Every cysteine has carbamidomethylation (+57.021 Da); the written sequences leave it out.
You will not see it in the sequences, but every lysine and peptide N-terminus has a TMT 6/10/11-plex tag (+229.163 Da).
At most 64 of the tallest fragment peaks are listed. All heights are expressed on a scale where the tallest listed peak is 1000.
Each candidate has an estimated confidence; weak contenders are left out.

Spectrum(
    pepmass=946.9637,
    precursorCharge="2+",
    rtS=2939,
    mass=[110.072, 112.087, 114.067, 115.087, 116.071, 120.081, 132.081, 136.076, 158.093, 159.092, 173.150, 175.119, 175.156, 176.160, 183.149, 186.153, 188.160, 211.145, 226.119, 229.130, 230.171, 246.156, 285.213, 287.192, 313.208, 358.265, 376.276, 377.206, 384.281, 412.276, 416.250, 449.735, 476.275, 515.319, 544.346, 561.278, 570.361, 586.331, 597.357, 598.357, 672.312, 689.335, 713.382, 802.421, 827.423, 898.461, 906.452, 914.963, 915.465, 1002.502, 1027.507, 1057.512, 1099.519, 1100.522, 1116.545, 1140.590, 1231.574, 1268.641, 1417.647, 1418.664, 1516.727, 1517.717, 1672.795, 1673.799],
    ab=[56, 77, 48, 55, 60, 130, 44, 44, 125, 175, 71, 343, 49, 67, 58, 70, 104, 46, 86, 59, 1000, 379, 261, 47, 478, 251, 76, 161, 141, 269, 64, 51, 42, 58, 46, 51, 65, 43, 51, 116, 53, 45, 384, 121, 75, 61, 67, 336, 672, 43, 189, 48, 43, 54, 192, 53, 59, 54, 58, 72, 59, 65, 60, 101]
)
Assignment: M[+15.9949]VWDNAEIQWEAR - confident
PTMs: oxidation on M1 | Elemental formula: C81[13C]4H126N21[15N]O25S | Theoretical neutral mass: 1891.9090 Da | Precursor error: +2.0 ppm | Intensity explained: 65% | Cleavages seen: 10 of 12 | Protein match: Ecto-ADP-ribosyltransferase 3 (Art3, Q8R2G4)
Assignments: 175.119 -> y1 | 246.156 -> y2 | 561.278 -> y4 | 689.335 -> y5 | 802.421 -> y6 | 1002.502 -> y8 | 1116.545 -> y9 | 1231.574 -> y10 | 1417.647 -> y11 | 1516.727 -> y12 | 377.206 -> b1 | 476.275 -> b2 | 158.093 -> y1-NH3 | 229.130 -> y2-NH3 | 672.312 -> y5-NH3 | 1099.519 -> y9-NH3 | 412.276 -> b2-CH4SO | 598.357 -> b3-CH4SO | 713.382 -> b4-CH4SO | 827.423 -> b5-CH4SO | 898.461 -> b6-CH4SO | 1027.507 -> b7-CH4SO | 1140.590 -> b8-CH4SO | 1268.641 -> b9-CH4SO | 914.963 -> prec-CH4SO^2+ | 112.087 -> Imm-R-NH3 | 159.092 -> Imm-W | 230.171 -> tag ion | 915.465 -> prec-CH4SO^2+ M+1 | 1100.522 -> y9-NH3 M+1 | 1517.717 -> y12 M+1

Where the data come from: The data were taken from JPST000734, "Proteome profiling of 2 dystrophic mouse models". The sample comes from Mus musculus. Recorded for this sample: strain: C57BL/6 background; material: tibialis anterior muscle; health: mixed: healthy and Duchenne muscular dystrophy models; multiplexed genotypes: wild type, mdx, mdx52 (3 mice each); fraction: IEF fraction 25. The proteins underwent trypsin digestion. Instrument: Q Exactive; fragmentation: HCD.